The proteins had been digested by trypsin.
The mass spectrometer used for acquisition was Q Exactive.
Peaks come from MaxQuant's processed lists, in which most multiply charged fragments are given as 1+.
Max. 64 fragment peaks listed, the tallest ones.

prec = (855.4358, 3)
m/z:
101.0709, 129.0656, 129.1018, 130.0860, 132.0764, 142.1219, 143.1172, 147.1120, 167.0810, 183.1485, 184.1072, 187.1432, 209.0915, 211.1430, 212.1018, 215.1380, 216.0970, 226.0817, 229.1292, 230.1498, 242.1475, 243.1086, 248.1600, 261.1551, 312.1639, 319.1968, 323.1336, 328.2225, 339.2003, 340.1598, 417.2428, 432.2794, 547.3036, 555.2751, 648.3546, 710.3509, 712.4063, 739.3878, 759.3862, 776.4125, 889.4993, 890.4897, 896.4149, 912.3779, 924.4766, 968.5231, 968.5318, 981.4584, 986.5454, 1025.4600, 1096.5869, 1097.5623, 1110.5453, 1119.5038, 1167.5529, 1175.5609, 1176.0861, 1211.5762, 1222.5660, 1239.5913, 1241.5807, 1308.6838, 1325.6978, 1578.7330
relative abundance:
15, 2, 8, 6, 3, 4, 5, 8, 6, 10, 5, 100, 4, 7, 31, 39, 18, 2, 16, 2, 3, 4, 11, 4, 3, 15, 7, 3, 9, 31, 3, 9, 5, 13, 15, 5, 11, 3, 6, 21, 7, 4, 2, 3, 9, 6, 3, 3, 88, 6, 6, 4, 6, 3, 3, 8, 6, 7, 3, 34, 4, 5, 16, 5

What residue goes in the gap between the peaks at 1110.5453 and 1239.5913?
Between the peaks lies a gap of 129.0460, matching glutamate (E), for which the residue mass is 129.0426.

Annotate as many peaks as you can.
mz,ion
187.1432,a2
986.5454,y9
215.1380,b2
1239.5913,b11
212.1018,int(PN)
340.1598,int(PNQ)
776.4125,y7
1325.6978,y12
648.3546,y6
319.1968,y3
101.0709,Imm-Q
555.2751,int(PLQTD)
248.1600,y2
712.4063,b6
183.1485,int(PL-CO)
339.2003,int(QPL)
924.4766,b8
432.2794,y4
129.1018,y1-H2O
1175.5609,y21^2
147.1120,y1
889.4993,y8
211.1430,int(PL)
1096.5869,y10-H2O
130.0860,y1-NH3
759.3862,y7-NH3
1110.5453,b10
1578.7330,b14
1308.6838,y12-NH3
184.1072,int(PN-CO)
547.3036,y5
243.1086,int(NQ)
1097.5623,y10-NH3
1222.5660,b11-NH3
328.2225,b3
242.1475,int(LQ)
968.5318,y9-H2O
230.1498,y2-H2O

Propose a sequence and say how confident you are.
1. TIINNRPDGEEPNQPLQTDIATK, 0.99

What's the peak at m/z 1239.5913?
It is b11 at m/z 1239.5913: the first 11 residues (TIINNRPDGEE), charge 1+.